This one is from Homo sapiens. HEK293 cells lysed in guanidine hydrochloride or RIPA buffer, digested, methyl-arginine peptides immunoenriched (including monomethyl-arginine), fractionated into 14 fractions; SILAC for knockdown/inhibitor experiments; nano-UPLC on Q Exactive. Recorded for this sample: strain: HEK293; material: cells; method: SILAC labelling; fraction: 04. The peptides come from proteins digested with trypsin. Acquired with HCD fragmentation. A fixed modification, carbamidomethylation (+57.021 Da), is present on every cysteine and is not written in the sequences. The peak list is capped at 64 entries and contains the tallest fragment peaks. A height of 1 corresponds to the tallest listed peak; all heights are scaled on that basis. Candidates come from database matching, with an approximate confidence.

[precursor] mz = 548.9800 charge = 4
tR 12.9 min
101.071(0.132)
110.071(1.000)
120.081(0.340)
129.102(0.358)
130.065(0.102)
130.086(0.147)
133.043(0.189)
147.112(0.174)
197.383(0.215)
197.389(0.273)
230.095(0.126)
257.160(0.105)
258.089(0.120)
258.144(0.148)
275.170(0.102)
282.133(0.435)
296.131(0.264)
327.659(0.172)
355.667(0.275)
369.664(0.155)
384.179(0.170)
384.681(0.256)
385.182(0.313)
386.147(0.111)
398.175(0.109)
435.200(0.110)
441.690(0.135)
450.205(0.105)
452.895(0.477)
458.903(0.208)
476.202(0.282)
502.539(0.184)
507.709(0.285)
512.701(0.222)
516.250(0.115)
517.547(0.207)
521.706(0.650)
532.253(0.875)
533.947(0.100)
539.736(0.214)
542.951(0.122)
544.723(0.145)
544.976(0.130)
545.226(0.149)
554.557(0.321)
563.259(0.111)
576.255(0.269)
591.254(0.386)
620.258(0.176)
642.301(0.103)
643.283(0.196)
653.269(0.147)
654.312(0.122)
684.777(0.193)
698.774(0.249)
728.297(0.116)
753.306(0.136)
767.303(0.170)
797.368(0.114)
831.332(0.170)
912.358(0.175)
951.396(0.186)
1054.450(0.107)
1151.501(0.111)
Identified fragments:
mz,ion
147.112,y1
275.170,y2
435.200,y3
532.253,y4
797.368,y6
1054.450,y8
1151.501,y9
576.255,y9++
728.297,y12++
591.254,b4
296.131,b4++
369.664,b5++
398.175,b6++
441.690,b7++
521.706,b8++
698.774,b11++
767.303,b12++
831.332,b13++
554.557,b13+++
129.102,y1-H2O
130.086,y1-NH3
257.160,y2-H2O
258.144,y2-NH3
643.283,y5-NH3
512.701,b8-H2O++
563.259,a4
544.723,parent-NH3++++
230.095,int CP-CO
258.089,int CP
386.147,int QPC
620.258,int PPCHQ
101.071,imm. Q
110.071,imm. H
120.081,imm. F
133.043,imm. C(cam)
544.976,parent-NH3++++ M+1
545.226,parent-NH3++++ M+2
Best match: HRCHFGSCPPCHQPCQK
Probability: 99%
Molecular formula: C89H133N33O25S4; Mass error: -5.7 ppm; Explained intensity: 60%; Bond coverage: 12 of 16; From protein: NF-X1-type zinc finger protein NFXL1 (NFXL1, Q6ZNB6); Precursor neutral mass: 2191.891 Da; Order taken from the database: H1-H4, P10-C11